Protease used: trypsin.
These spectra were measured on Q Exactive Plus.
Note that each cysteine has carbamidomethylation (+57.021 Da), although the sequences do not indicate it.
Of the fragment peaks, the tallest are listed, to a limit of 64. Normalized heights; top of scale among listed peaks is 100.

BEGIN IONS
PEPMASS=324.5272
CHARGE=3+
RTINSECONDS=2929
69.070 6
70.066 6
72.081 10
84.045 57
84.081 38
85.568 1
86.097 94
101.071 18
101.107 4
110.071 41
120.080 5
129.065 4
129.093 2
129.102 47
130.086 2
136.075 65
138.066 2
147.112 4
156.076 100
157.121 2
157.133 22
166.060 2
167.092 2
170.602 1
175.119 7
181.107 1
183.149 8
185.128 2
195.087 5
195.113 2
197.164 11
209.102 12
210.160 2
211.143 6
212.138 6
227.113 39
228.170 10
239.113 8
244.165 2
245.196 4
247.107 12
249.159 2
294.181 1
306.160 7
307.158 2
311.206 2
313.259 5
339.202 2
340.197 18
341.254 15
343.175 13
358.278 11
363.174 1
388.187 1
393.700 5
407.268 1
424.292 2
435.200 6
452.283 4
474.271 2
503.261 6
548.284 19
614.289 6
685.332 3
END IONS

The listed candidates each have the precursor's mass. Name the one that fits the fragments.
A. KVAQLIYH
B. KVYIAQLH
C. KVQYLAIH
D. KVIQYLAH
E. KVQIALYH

D, i.e. KVIQYLAH. Per candidate, the matched b and y ions number 2 for A, 2 for B, 4 for C, 7 for D and 3 for E.

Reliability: near certain
Fragment assignments: 156.076 [y1] | 86.097 [imm. L/I] | 136.075 [imm. Y] | 84.045 [imm. Q-NH3] | 110.071 [imm. H] | 227.113 [y2] | 84.081 [imm. K-NH3] | 157.133 [LA-CO internal] | 101.071 [imm. Q] | 340.197 [y3] | 341.254 [b3] | 209.102 [y2-H2O] | 228.170 [b2] | 72.081 [imm. V] | 614.289 [y5-NH3] | 211.143 [b2-NH3] | 503.261 [y4] | 313.259 [a3] | 101.107 [a1] | 452.283 [b4-NH3] | 185.128 [LA internal] | 210.160 [b2-H2O] | 138.066 [y1-H2O] | 170.602 [y3^2+]